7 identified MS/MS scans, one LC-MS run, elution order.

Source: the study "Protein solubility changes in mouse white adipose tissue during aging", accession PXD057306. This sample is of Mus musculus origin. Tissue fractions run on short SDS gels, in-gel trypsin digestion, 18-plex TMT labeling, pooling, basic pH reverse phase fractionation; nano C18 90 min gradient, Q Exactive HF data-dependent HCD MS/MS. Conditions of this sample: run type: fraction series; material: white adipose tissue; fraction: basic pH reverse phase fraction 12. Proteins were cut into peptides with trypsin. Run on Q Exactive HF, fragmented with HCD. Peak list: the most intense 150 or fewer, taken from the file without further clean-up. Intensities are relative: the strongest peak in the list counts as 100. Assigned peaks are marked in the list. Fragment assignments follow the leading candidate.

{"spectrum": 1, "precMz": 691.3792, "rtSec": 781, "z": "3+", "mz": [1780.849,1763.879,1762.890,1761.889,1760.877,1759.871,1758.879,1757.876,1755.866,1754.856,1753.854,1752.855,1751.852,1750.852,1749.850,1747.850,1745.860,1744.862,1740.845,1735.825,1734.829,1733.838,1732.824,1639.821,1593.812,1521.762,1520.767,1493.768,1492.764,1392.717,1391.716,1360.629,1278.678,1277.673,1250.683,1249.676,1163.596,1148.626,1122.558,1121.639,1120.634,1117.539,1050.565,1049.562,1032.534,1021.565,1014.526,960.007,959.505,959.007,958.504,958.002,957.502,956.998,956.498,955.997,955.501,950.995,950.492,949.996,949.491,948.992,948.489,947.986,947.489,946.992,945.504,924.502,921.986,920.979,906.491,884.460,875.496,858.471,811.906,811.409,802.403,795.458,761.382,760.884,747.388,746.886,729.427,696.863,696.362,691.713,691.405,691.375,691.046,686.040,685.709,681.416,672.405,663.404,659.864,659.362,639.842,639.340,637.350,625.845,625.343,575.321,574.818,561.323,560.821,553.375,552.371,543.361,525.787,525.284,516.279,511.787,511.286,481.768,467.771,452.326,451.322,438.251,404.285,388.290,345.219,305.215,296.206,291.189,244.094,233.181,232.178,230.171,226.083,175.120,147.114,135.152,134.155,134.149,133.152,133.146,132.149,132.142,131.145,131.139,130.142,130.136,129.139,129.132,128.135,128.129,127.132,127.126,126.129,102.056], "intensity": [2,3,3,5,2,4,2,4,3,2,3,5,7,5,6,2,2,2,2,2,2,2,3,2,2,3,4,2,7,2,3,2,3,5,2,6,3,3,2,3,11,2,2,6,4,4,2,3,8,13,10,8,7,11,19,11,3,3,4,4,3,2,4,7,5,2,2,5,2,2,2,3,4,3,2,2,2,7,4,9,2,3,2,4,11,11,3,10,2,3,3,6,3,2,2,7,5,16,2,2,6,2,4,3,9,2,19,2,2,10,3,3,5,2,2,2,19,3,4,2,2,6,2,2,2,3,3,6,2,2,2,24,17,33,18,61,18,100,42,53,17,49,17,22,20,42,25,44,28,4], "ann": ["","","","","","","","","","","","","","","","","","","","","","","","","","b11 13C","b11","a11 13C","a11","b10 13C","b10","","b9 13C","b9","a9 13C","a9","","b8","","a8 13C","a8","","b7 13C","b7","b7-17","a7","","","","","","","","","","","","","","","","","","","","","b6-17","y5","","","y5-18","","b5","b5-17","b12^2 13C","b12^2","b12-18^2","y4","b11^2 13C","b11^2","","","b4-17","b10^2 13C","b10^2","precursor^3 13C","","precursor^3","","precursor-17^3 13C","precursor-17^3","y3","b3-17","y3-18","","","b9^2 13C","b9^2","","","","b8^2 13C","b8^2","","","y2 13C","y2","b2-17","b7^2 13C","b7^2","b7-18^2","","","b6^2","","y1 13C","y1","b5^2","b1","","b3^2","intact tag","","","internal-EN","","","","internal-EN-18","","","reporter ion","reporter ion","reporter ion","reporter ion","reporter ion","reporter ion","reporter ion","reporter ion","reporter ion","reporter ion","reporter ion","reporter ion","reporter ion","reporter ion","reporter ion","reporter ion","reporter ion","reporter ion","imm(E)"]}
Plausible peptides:
#1 [+304.2071]-VREGESSVENETK[+304.2071] (confidence 0.99)
Modifications: a TMTpro tag on the N-terminus and a TMTpro tag on K13; Calculated monoisotopic mass: 2071.1043 Da; Source protein: Caveolae-associated protein 2 (Cavin2, Q63918); Protein's organism: Mus musculus

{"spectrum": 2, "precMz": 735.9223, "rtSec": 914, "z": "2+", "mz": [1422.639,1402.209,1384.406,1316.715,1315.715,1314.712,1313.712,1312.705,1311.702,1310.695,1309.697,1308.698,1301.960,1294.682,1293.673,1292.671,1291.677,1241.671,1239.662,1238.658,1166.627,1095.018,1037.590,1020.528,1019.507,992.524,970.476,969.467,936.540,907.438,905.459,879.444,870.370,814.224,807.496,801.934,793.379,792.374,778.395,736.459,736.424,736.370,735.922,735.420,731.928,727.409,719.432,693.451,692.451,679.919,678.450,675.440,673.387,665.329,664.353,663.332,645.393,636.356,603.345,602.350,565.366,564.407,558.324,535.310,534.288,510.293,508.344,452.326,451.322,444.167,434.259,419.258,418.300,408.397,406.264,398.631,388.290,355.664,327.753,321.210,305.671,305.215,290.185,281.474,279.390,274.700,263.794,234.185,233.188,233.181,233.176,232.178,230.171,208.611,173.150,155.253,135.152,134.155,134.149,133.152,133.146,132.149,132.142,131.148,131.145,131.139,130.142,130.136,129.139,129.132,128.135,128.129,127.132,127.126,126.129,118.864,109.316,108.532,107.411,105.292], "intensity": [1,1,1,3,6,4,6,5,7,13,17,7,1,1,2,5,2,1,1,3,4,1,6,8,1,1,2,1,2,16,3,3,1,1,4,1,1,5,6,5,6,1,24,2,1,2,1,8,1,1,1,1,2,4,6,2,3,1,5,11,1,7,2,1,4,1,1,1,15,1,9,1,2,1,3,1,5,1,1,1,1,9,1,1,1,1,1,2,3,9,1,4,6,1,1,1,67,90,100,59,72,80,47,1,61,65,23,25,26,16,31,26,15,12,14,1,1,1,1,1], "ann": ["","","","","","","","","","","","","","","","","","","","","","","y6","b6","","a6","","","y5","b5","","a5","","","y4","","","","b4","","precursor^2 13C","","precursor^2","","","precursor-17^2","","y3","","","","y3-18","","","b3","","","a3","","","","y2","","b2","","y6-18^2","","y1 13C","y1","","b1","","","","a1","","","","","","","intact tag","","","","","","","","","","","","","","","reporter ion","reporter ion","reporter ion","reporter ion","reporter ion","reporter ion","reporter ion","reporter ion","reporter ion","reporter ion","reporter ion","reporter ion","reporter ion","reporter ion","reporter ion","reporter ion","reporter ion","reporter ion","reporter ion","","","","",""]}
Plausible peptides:
#1 [+304.2071]-ETENELK[+304.2071] (confidence 0.98)
Modifications: a TMTpro tag on the N-terminus and a TMTpro tag on K7; Calculated monoisotopic mass: 1469.8223 Da; Source protein: CD48 antigen (Cd48, P18181); Protein's organism: Mus musculus
Probable co-eluting peptide: [+304.2071]-NDEELNK[+304.2071] (2+, m/z 735.41): 534.288 b2; 565.366 y2; 663.332 b3; 678.450 y3; 792.374 b4; 905.459 b5; 1019.507 b6

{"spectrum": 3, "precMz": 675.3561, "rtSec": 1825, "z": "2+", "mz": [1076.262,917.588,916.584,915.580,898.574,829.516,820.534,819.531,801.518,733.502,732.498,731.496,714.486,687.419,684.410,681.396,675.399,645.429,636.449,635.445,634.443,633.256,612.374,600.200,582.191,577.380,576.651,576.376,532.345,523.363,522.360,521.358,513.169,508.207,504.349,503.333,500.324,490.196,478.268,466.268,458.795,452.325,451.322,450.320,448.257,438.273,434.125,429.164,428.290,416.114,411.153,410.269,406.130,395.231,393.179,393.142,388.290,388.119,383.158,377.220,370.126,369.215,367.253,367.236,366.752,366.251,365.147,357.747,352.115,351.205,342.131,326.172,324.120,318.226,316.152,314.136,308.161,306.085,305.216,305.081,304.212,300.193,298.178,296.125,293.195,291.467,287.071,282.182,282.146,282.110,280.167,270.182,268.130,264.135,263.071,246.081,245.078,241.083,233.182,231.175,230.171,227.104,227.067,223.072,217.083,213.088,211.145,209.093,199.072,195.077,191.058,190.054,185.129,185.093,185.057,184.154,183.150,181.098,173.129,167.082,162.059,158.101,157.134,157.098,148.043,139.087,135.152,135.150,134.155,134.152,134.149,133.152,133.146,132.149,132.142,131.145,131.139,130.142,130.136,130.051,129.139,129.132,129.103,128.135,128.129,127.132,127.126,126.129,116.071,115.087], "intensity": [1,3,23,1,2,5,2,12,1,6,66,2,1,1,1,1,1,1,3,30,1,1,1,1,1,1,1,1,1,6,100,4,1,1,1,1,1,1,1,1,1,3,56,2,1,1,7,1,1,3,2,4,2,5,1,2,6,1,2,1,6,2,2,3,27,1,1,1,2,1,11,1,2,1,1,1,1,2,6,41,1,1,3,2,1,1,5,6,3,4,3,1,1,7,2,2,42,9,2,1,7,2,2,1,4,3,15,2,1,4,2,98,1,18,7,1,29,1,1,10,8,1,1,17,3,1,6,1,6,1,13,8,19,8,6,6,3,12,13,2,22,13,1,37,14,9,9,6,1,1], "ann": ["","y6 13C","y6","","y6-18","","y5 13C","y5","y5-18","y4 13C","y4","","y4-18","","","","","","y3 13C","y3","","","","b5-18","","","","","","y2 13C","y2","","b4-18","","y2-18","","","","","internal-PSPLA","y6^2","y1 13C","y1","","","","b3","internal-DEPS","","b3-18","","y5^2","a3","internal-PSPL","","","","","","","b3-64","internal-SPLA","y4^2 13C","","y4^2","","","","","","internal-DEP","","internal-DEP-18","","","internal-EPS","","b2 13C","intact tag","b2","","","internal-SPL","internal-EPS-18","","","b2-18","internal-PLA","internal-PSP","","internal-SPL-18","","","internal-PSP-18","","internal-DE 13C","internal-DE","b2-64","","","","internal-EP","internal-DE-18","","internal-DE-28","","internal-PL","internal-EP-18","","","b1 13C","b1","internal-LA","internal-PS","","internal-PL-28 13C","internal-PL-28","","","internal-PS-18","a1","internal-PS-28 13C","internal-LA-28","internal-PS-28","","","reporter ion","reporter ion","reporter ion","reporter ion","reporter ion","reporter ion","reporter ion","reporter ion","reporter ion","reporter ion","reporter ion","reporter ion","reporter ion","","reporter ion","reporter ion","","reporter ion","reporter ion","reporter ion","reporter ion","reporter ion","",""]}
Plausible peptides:
#1 [+42.0106]-M[+15.9949]DEPSPLAK[+304.2071] (confidence 0.99)
Modifications: acetylation on the N-terminus, oxidation on M1 and a TMTpro tag on K9; Calculated monoisotopic mass: 1348.6869 Da; Source protein: Acetyl-CoA carboxylase 1 (Acaca, Q5SWU9); Protein's organism: Mus musculus

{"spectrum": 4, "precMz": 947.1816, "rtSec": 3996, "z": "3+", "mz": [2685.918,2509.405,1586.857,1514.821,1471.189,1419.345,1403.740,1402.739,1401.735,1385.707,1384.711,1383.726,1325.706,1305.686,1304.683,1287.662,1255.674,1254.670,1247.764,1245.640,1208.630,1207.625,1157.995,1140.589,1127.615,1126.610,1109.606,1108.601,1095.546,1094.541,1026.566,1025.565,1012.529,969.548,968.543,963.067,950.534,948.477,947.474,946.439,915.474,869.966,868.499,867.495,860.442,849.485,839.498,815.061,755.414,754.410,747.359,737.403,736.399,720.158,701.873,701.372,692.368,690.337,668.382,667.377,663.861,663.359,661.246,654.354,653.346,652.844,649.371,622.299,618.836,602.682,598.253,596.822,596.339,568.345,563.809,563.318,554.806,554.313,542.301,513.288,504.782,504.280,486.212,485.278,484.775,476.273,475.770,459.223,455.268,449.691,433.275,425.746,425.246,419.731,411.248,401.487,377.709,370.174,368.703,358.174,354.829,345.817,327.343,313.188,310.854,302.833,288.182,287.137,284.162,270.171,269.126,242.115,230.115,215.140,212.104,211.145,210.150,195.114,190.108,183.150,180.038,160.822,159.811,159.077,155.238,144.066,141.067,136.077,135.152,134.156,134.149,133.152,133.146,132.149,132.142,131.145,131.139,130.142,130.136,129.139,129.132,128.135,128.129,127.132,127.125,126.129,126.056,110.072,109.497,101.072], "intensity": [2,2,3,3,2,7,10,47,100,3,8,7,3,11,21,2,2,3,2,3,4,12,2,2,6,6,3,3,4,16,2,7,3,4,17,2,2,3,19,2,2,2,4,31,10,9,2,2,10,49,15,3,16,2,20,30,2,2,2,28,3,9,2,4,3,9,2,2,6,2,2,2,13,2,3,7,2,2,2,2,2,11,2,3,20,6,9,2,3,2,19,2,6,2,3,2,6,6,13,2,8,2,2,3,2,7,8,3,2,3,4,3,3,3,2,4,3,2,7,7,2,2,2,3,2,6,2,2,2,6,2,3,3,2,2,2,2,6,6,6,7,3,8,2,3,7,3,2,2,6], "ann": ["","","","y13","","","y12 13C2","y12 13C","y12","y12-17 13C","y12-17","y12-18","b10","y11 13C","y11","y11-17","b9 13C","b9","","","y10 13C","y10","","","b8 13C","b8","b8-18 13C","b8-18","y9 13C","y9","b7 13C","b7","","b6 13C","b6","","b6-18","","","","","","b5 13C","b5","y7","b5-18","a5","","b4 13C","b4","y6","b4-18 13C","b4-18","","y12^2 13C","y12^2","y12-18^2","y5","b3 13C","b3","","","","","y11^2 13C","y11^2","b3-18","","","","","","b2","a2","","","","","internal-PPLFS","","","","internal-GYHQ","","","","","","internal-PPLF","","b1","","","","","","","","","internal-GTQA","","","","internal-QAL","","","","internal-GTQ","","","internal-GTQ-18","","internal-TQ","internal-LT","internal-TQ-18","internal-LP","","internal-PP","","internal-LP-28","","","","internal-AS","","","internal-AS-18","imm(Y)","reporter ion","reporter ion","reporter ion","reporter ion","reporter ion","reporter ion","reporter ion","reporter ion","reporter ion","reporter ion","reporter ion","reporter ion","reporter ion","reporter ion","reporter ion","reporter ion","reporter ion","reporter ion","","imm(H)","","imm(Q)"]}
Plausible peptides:
#1 [+304.2071]-QYASLTGTQALPPLFSLGYHQSR (confidence 0.99)
Modifications: a TMTpro tag on the N-terminus; Calculated monoisotopic mass: 2838.4989 Da; Source protein: Neutral alpha-glucosidase AB (Ganab, Q8BHN3); Protein's organism: Mus musculus

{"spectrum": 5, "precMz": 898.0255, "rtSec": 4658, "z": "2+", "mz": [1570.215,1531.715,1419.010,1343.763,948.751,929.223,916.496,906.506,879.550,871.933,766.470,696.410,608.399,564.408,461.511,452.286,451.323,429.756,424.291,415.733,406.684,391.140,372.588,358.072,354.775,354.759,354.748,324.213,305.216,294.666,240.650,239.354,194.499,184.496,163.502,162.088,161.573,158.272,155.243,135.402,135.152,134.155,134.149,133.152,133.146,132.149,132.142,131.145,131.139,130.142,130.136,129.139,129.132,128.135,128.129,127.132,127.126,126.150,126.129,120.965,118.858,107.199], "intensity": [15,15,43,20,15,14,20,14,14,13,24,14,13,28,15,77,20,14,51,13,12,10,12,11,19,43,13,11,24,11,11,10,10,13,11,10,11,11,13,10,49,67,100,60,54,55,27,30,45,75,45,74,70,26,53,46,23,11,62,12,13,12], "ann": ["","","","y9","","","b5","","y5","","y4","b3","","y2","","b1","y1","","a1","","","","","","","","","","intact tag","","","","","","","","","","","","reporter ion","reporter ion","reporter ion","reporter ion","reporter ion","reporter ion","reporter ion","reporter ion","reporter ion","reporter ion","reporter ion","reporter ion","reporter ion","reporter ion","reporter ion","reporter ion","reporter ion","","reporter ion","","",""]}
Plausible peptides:
#1 [+304.2071]-FPFGYISDLK[+304.2071] (confidence 0.99)
Modifications: a TMTpro tag on the N-terminus and a TMTpro tag on K10; Calculated monoisotopic mass: 1794.0213 Da

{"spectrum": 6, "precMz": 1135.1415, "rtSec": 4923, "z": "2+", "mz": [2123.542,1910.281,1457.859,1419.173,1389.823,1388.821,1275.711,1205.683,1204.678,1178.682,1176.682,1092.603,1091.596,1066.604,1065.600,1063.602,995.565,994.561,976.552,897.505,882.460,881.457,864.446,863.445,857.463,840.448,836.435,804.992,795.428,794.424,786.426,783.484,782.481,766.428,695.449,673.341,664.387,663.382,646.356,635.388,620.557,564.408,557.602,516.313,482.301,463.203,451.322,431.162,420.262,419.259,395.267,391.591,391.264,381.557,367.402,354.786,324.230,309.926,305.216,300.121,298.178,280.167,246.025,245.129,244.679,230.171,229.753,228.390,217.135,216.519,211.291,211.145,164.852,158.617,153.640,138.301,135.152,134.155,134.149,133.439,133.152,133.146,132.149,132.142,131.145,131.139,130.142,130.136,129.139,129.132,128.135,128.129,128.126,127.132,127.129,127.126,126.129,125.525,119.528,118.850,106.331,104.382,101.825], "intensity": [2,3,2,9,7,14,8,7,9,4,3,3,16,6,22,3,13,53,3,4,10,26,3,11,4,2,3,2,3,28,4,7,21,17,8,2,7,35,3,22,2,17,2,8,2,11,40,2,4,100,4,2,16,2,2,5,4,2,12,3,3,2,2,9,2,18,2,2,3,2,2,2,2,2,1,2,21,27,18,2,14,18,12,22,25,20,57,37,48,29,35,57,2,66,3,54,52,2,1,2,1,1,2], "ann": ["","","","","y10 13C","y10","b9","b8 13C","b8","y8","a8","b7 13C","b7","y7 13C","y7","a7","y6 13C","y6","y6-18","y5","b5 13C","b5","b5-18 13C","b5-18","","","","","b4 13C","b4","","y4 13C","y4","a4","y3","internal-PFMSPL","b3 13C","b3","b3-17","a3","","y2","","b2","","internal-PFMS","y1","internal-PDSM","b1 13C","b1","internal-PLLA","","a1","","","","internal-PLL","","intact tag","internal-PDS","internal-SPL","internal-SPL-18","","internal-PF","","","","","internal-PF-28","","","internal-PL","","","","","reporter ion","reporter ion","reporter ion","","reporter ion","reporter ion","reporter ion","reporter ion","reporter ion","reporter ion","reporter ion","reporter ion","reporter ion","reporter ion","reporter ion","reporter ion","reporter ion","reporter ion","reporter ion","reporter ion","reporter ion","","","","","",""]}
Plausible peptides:
#1 [+304.2071]-NPFMSPLLAPDSMLK[+304.2071] (confidence 0.99)
Modifications: a TMTpro tag on the N-terminus and a TMTpro tag on K15; Calculated monoisotopic mass: 2268.2507 Da; Source protein: Hormone-sensitive lipase (Lipe, P54310); Protein's organism: Mus musculus

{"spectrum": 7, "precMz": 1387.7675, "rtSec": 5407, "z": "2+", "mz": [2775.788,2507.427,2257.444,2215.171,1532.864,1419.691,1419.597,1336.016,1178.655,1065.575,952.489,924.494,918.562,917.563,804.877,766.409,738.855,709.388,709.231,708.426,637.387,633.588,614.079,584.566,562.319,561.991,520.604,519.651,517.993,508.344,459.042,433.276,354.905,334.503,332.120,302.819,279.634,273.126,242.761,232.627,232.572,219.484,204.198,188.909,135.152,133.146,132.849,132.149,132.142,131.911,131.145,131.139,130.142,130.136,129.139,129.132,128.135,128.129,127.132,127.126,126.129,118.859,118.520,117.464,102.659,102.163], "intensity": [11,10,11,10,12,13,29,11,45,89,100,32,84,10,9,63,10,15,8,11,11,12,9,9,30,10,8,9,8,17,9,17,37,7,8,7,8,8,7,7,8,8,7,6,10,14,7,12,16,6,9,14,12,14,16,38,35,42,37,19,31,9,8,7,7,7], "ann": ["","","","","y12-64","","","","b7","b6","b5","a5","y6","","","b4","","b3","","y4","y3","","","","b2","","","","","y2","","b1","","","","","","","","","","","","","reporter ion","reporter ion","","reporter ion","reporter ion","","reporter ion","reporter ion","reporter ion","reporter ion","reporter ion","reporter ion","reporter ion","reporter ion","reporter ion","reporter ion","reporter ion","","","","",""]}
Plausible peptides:
#1 [+304.2071]-QEFGWIIPTLM[+15.9949]GYPLAEGK[+304.2071] (confidence 0.99)
Modifications: a TMTpro tag on the N-terminus, oxidation on M11 and a TMTpro tag on K19; Calculated monoisotopic mass: 2773.5010 Da; Source protein: Carboxylesterase 1D (Ces1d, Q8VCT4); Protein's organism: Mus musculus